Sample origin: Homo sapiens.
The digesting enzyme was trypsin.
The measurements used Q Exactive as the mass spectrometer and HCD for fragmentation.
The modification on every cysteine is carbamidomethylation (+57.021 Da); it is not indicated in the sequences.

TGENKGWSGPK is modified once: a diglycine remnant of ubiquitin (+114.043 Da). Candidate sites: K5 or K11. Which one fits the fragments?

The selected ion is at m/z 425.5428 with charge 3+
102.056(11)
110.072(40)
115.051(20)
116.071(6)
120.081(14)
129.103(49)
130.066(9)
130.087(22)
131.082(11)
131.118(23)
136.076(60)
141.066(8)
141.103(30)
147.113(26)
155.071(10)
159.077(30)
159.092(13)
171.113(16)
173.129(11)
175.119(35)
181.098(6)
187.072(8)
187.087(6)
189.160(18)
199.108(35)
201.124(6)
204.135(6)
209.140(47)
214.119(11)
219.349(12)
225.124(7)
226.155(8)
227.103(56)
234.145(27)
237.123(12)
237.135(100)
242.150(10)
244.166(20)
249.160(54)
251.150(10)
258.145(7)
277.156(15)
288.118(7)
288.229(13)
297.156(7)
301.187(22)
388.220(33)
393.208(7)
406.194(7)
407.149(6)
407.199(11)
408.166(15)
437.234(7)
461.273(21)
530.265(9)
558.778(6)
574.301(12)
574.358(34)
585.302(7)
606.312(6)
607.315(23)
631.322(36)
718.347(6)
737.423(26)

The location is K5: TGENK[GG]GWSGPK. What is seen for y1 at 147.113, y4 at 388.220 and y6 at 631.322 fits K5 and does not fit K11.

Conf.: 0.99
Explained peaks:
m/z 102.056: imm. E
m/z 129.103: y1-H2O
m/z 130.087: y1-NH3
m/z 131.082: a2
m/z 141.066: b2-H2O
m/z 147.113: y1
m/z 159.077: b2
m/z 159.092: imm. W
m/z 226.155: y2-H2O
m/z 244.166: y2
m/z 288.118: b3
m/z 301.187: y3
m/z 388.220: y4
m/z 437.234: y7++
m/z 558.778: y9++
m/z 574.301: y5
m/z 631.322: y6